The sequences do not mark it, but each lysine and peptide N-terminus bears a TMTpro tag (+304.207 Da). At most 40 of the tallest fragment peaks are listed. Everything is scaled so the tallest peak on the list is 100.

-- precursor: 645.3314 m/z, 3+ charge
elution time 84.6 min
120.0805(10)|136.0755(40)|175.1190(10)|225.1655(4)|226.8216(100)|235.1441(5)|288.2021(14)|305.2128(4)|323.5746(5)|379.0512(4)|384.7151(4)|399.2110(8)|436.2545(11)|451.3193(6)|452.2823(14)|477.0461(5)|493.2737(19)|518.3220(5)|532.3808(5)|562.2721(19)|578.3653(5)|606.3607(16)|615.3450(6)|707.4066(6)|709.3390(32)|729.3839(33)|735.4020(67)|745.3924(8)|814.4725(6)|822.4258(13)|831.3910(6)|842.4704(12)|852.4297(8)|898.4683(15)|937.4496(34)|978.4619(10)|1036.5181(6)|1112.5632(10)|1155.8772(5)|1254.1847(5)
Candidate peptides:
* MGLEYVDIFYSHR (secure)
Chemical formula: C83[13C]7H133N19[15N]2O24S; Precursor error: -0.3 ppm; Backbone bonds with an ion: 11 of 12; Precursor neutral mass: 1932.972 Da; Residues the ladder does not order: S11-H12
Ions assigned:
immonium F 120.0805
immonium Y 136.0755
y1 175.1190
intact tag 305.2128
y3 399.2110
b1 436.2545
b2 493.2737
y4 562.2721
a3 578.3653
b3 606.3607
a4 707.4066
y5 709.3390
b4 735.4020
y6 822.4258
b5 898.4683
y7 937.4496
y8 1036.5181
b7 1112.5632

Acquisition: The peptides result from digestion with trypsin. The mass spectrometer used for acquisition was Orbitrap Fusion Lumos.